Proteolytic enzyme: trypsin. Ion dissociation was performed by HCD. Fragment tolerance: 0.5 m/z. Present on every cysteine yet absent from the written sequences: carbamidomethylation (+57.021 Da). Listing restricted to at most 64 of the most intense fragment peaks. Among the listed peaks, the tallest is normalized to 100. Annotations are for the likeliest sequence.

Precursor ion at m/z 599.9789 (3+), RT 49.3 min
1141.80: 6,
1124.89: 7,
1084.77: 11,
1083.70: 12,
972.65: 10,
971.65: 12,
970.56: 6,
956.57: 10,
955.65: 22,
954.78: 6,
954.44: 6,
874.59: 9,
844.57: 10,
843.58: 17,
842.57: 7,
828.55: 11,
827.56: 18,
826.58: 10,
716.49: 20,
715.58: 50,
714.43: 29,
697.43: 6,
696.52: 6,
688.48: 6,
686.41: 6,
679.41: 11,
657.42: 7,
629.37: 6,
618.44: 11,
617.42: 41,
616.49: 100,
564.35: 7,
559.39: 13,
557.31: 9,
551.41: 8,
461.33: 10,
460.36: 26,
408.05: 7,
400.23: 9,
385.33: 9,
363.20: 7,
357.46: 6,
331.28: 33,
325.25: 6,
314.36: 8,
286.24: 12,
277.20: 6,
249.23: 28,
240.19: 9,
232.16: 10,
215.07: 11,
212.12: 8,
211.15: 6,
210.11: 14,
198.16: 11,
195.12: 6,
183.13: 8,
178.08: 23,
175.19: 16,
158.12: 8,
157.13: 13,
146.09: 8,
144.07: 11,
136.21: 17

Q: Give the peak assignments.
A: 136.21: imm. Y; 175.19: y1; 232.16: y2; 249.23: a2; 277.20: b2; 314.36: y3-NH3; 331.28: y3; 460.36: y4; 461.33: y4 M+1; 559.39: y5; 616.49: y6; 617.42: y6 M+1; 657.42: b5; 686.41: a6; 696.52: b6-H2O; 714.43: b6; 715.58: y7; 716.49: y7 M+1; 826.58: y8-NH3; 827.56: b7; 828.55: b7 M+1; 843.58: y8; 844.57: y8 M+1; 955.65: b8; 956.57: b8 M+1; 971.65: y9; 1083.70: b9; 1141.80: y11

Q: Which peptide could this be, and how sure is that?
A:
#1 IYNEHGIQQVGVEVGR, 99%

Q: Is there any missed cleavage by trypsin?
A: None were missed.

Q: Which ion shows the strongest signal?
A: That's y6 at m/z 616.49, in other words the last 6 residues (GVEVGR), charge 1+.